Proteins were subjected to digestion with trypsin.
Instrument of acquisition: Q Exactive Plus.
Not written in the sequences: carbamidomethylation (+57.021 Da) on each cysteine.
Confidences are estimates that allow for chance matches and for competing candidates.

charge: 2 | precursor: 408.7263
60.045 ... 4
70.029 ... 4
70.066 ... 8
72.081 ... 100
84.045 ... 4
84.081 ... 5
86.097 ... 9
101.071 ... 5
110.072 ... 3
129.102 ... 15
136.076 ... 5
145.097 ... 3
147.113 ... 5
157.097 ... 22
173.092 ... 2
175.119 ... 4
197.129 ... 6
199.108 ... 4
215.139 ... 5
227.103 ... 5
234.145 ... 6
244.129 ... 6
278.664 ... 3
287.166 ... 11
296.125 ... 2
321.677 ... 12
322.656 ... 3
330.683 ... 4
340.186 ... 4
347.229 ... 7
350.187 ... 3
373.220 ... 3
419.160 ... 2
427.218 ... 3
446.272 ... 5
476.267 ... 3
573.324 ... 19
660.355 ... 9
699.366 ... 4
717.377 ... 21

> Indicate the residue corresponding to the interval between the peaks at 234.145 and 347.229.
The difference is 113.084, which corresponds to leucine or isoleucine (L/I), residue mass 113.084.

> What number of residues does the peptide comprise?
Peptide length = 8 residues.

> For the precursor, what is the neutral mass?
The value is 815.438 Da, the product of (m/z − 1.00728) and 2.

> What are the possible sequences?
VGSPELSK (99%)

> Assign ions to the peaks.
147.113  y1 +K
234.145  y2 +S
347.229  y3 +L
476.267  y4 +E
573.324  y5 +P
287.166  y5++
660.355  y6 +S
330.683  y6++
717.377  y7 +G
157.097  b2 +VG
244.129  b3 +S
321.677  y6-H2O++
699.366  y7-H2O
350.187  y7-H2O++
129.102  a2
199.108  int. PE-CO
227.103  int. PE
340.186  int. PEL
427.218  int. SPEL
60.045  imm. S
70.066  imm. P
72.081  imm. V
84.045  imm. E-H2O
84.081  imm. K-NH3
86.097  imm. L/I

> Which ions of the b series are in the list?
b2 and b3.

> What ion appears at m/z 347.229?
The ion y3 gives the peak at m/z 347.229; it corresponds to the last 3 residues (LSK), charge 1+.